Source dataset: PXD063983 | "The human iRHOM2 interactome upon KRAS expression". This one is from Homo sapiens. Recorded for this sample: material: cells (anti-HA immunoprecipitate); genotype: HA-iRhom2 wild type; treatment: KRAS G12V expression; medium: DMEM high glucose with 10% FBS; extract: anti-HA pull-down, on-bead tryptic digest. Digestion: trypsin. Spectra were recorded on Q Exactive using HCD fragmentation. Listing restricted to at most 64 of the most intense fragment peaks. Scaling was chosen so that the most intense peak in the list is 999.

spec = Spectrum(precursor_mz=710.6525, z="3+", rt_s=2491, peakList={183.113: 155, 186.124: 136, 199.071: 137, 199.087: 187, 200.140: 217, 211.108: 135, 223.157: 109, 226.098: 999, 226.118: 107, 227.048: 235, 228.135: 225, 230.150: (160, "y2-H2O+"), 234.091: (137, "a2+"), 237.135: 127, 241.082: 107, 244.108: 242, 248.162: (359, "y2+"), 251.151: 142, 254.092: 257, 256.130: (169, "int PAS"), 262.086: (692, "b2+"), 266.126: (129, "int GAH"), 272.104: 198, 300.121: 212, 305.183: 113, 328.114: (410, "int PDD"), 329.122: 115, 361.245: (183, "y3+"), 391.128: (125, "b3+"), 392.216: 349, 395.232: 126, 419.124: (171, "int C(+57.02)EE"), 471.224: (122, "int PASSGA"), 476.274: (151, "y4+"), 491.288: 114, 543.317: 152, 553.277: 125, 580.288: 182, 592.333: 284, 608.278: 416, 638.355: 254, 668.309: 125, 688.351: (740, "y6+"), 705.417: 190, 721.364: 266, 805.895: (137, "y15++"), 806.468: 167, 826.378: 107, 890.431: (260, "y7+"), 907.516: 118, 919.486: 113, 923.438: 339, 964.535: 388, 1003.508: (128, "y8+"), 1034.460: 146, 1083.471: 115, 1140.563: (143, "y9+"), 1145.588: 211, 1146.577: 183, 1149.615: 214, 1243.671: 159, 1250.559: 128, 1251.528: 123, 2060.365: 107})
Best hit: TC(+57.02)EEPASSGAHIW(+15.99)PDDITK (prob. 0.90)
Mass error: -0.7 ppm
Cleavages seen: 10 of 18
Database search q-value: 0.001
Protein match: Inactive rhomboid protein 2 (RHBDF2, Q6PJF5)
Organism: Homo sapiens